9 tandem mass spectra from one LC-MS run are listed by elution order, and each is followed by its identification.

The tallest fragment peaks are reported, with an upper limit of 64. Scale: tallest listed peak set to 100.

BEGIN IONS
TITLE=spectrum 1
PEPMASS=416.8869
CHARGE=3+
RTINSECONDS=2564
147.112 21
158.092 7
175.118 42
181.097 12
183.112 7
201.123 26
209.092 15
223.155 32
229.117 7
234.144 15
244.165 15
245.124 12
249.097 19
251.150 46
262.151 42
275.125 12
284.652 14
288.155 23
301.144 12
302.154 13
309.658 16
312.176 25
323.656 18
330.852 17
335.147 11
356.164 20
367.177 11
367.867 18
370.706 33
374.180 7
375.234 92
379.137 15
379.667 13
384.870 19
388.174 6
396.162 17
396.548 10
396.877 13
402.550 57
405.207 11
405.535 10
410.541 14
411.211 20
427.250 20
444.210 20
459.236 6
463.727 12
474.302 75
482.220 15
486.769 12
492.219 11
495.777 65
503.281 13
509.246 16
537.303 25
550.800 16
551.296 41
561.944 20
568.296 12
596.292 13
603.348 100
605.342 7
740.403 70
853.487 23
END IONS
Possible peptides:
1. [Carbamyl]-SQHLHEVLSR: 0.99
Matched intensity: 62%
Identified fragments: 158.092 -> y1-NH3; 175.118 -> y1; 183.112 -> internal LS-H2O; 201.123 -> internal LS; 223.155 -> internal HL-CO; 229.117 -> internal EV; 245.124 -> y2-NH3; 251.150 -> internal HL; 262.151 -> y2; 323.656 -> b5²⁺; 330.852 -> y8³⁺; 370.706 -> y6²⁺; 375.234 -> y3; 379.137 -> b3-NH3; 379.667 -> b6-NH3²⁺; 388.174 -> b6²⁺; 396.162 -> b3; 411.211 -> prec-NH3³⁺; 427.250 -> y7²⁺; 474.302 -> y4; 486.769 -> y8-H2O²⁺; 492.219 -> b4-NH3; 495.777 -> y8²⁺; 509.246 -> b4; 550.800 -> y9-H2O²⁺; 551.296 -> y9-NH3²⁺; 603.348 -> y5; 740.403 -> y6; 853.487 -> y7

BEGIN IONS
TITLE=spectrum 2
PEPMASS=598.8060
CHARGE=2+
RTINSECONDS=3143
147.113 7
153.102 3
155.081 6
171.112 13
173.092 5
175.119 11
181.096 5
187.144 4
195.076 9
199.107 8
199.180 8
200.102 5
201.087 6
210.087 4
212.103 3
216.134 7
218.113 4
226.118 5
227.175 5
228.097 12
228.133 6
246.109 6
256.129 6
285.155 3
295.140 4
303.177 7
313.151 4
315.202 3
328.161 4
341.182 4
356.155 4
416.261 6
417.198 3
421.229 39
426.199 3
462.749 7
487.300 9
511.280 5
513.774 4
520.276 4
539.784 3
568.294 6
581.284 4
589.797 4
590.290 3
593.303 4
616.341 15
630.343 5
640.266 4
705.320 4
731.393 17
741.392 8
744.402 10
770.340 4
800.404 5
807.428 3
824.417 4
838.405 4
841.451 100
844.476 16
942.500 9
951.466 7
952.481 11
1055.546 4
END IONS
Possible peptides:
1. [Carbamyl]-GGPTPQEAIQR: 0.99
Matched intensity: 58%
Identified fragments: 155.081 -> internal GP; 171.112 -> internal PT-CO; 173.092 -> internal EA-CO; 175.119 -> y1; 181.096 -> internal PT-H2O; 199.107 -> internal PT; 201.087 -> internal EA; 226.118 -> internal PQ; 256.129 -> internal GPT; 303.177 -> y2; 328.161 -> a4; 356.155 -> b4; 416.261 -> y3; 421.229 -> y7²⁺; 426.199 -> internal PQEA; 462.749 -> y8-H2O²⁺; 487.300 -> y4; 511.280 -> y9-H2O²⁺; 520.276 -> y9²⁺; 539.784 -> y10-H2O²⁺; 589.797 -> prec-H2O²⁺; 590.290 -> prec-NH3²⁺; 616.341 -> y5; 744.402 -> y6; 824.417 -> y7-NH3; 841.451 -> y7; 942.500 -> y8

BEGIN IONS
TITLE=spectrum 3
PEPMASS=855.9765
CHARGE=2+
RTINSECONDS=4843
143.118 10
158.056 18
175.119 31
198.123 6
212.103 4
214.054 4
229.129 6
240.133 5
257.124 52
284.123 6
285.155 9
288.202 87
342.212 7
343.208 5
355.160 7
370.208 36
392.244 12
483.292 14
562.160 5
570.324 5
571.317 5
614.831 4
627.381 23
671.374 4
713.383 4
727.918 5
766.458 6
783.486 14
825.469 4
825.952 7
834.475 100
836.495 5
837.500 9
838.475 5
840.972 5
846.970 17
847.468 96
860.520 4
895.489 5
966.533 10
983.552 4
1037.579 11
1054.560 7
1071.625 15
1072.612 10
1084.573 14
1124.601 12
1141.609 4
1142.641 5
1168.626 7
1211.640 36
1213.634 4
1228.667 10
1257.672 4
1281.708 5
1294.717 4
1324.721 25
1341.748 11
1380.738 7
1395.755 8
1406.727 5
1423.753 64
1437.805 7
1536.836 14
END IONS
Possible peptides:
1. [Carbamyl]-NVIISSAAERPLEIR: 0.99
Matched intensity: 70%
Identified fragments: 158.056 -> b1; 175.119 -> y1; 229.129 -> a2; 257.124 -> b2; 288.202 -> y2; 342.212 -> a3; 370.208 -> b3; 483.292 -> b4; 570.324 -> b5; 571.317 -> y10²⁺; 614.831 -> y11²⁺; 627.381 -> y5; 671.374 -> y12²⁺; 727.918 -> y13²⁺; 766.458 -> y6-NH3; 783.486 -> y6; 846.970 -> prec-H2O²⁺; 847.468 -> prec-NH3²⁺; 966.533 -> y8-NH3; 983.552 -> y8; 1037.579 -> y9-NH3; 1084.573 -> b10; 1124.601 -> y10-NH3; 1211.640 -> y11-NH3; 1228.667 -> y11; 1294.717 -> b12; 1324.721 -> y12-NH3; 1341.748 -> y12; 1395.755 -> a13; 1406.727 -> b13-NH3; 1423.753 -> b13; 1437.805 -> y13-NH3; 1536.836 -> b14

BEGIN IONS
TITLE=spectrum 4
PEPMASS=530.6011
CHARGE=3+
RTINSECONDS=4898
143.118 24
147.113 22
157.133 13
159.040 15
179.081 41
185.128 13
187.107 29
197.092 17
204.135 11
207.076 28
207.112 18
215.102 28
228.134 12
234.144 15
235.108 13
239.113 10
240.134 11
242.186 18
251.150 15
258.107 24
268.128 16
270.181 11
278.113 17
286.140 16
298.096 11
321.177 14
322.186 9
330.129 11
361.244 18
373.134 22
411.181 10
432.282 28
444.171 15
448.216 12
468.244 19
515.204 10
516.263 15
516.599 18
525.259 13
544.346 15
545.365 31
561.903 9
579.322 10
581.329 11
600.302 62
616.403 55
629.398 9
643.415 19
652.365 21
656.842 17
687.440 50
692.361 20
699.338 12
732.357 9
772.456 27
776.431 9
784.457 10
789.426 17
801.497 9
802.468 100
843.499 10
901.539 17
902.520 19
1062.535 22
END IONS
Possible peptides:
1. [Carbamyl]-YAIHC[Carbamidomethyl]IHAIFSSK: 0.99
Matched intensity: 28%
Identified fragments: 147.113 -> y1; 179.081 -> a1; 207.076 -> b1; 234.144 -> y2; 278.113 -> b2; 321.177 -> y3; 322.186 -> internal AIH; 411.181 -> internal IHC[Carbamidomethyl]; 468.244 -> y4; 581.329 -> y5; 600.302 -> y10²⁺; 652.365 -> y6; 656.842 -> y11²⁺; 692.361 -> y12²⁺; 789.426 -> y7; 1062.535 -> y9

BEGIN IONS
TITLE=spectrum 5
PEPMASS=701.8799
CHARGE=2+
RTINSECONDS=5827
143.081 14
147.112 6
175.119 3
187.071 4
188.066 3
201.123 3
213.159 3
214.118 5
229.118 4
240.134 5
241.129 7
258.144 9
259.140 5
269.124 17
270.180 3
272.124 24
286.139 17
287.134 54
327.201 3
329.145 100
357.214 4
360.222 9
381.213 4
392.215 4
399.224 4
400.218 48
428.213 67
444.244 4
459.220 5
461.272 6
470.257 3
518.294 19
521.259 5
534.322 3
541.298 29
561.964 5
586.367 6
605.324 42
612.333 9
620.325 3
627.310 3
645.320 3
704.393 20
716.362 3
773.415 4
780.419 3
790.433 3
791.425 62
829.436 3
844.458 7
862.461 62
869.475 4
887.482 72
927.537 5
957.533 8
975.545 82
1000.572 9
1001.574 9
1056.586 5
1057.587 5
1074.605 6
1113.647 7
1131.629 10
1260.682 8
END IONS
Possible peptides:
1. [Carbamyl]-VEGVLASVSGTNVK: 0.99
Matched intensity: 73%
Identified fragments: 143.081 -> b1; 147.112 -> y1; 187.071 -> internal EG; 213.159 -> internal VL; 214.118 -> internal NV; 240.134 -> internal ASV-H2O; 258.144 -> internal ASV; 270.180 -> internal GVL; 272.124 -> b2; 286.139 -> internal EGV; 329.145 -> b3; 360.222 -> y3; 399.224 -> internal EGVL; 400.218 -> a4; 428.213 -> b4; 444.244 -> y4-NH3; 461.272 -> y4; 518.294 -> y5; 541.298 -> b5; 605.324 -> y6; 612.333 -> b6; 704.393 -> y7; 773.415 -> y8-H2O; 780.419 -> b8-H2O; 791.425 -> y8; 844.458 -> y9-H2O; 862.461 -> y9; 957.533 -> y10-H2O; 975.545 -> y10; 1057.587 -> y11-NH3; 1074.605 -> y11; 1131.629 -> y12; 1260.682 -> y13

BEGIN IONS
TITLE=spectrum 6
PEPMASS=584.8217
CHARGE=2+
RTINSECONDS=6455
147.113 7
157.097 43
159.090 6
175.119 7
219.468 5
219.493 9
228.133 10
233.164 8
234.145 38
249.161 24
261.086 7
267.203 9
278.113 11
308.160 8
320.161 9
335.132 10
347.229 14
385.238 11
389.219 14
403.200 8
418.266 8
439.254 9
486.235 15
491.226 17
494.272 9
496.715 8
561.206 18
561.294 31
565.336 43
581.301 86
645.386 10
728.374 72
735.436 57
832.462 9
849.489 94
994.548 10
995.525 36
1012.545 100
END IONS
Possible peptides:
1. [Carbamyl]-IYNGLFAISK: 0.99
Matched intensity: 57%
Identified fragments: 147.113 -> y1; 157.097 -> b1; 234.145 -> y2; 278.113 -> internal YN; 320.161 -> b2; 335.132 -> internal YNG; 347.229 -> y3; 389.219 -> internal GLFA; 418.266 -> y4; 491.226 -> b4; 565.336 -> y5; 735.436 -> y7; 832.462 -> y8-NH3; 849.489 -> y8; 995.525 -> y9-NH3; 1012.545 -> y9

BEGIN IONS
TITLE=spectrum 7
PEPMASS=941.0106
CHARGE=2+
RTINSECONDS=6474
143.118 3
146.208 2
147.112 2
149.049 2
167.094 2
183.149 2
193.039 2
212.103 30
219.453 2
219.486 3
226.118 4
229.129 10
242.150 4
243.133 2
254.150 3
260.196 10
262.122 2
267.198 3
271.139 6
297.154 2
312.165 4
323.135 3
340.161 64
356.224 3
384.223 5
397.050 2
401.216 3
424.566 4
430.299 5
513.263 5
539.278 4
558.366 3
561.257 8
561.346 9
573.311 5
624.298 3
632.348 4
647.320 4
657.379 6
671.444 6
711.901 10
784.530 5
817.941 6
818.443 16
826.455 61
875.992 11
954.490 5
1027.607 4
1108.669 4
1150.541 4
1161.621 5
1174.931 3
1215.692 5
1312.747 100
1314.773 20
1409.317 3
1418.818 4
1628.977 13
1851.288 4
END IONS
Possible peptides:
1. [Carbamyl]-SVPNQPSTNEILQAVLK: 0.99
Matched intensity: 63%
Identified fragments: 147.112 -> y1; 212.103 -> b2-H2O; 226.118 -> internal QP; 242.150 -> internal LQ; 243.133 -> internal EI; 260.196 -> y2; 340.161 -> internal PNQ; 430.299 -> y4; 558.366 -> y5; 671.444 -> y6; 711.901 -> y13-H2O²⁺; 784.530 -> y7; 817.941 -> y15-NH3²⁺; 826.455 -> y15²⁺; 875.992 -> y16²⁺; 1027.607 -> y9; 1215.692 -> y11; 1312.747 -> y12

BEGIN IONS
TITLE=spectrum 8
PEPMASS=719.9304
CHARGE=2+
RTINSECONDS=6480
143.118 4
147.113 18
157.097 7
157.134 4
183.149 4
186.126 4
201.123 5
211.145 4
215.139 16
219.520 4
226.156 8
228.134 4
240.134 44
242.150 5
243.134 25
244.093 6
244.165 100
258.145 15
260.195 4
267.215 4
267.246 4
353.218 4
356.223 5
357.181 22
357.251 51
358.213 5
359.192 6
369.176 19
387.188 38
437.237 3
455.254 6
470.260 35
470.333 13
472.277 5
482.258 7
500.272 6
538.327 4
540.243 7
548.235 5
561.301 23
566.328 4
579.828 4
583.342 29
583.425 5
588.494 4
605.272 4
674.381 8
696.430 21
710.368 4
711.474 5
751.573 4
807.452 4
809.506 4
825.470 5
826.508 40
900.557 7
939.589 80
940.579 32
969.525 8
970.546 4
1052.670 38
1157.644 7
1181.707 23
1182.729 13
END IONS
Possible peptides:
1. GSLQ[Deamidated]ILDQLLLPK: 0.99
Matched intensity: 69%
Identified fragments: 147.113 -> y1; 183.149 -> internal LP-CO; 201.123 -> internal SL; 211.145 -> internal LP; 215.139 -> internal LQ[Deamidated]-CO; 226.156 -> y2-H2O; 240.134 -> b3-H2O; 242.150 -> internal QL; 243.134 -> internal LQ[Deamidated]; 244.093 -> internal DQ; 244.165 -> y2; 258.145 -> b3; 357.251 -> y3; 359.192 -> a4; 369.176 -> b4-H2O; 387.188 -> b4; 470.260 -> internal ILDQ; 470.333 -> y4; 472.277 -> a5; 482.258 -> b5-H2O; 500.272 -> b5; 710.368 -> b7-H2O; 711.474 -> y6; 826.508 -> y7; 939.589 -> y8; 969.525 -> b9; 1052.670 -> y9; 1181.707 -> y10

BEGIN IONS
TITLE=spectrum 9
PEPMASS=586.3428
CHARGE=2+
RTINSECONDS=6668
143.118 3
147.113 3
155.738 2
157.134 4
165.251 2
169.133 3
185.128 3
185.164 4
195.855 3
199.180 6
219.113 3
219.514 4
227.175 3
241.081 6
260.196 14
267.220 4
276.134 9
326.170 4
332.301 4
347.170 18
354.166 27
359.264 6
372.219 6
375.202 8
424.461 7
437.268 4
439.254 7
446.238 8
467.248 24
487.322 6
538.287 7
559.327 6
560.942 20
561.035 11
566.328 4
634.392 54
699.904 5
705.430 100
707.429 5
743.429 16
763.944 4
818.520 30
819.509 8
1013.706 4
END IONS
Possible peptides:
1. [Gln->pyro-Glu]-QELLAFQVLK: 0.90
Matched intensity: 73%
Identified fragments: 147.113 -> y1; 157.134 -> internal LA-CO; 185.128 -> internal LA; 199.180 -> internal LL-CO; 219.113 -> internal AF; 227.175 -> internal LL; 241.081 -> b2; 260.196 -> y2; 276.134 -> internal FQ; 326.170 -> a3; 347.170 -> internal AFQ; 354.166 -> b3; 359.264 -> y3; 375.202 -> internal FQV; 439.254 -> a4; 446.238 -> internal AFQV; 467.248 -> b4; 487.322 -> y4; 538.287 -> b5; 634.392 -> y5; 705.430 -> y6; 818.520 -> y7

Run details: The sample under study is from Homo sapiens. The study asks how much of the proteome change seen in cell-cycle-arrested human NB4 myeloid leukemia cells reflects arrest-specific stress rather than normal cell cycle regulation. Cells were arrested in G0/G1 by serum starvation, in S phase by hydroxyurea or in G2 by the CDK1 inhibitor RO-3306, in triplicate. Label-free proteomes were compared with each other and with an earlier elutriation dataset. Sample conditions: strain: NB4; material: cells; medium: RPMI-1640; method: label-free nanoLC-MS/MS, Q Exactive, Top10 HCD. Protease: trypsin. Tandem mass spectra were obtained by HCD.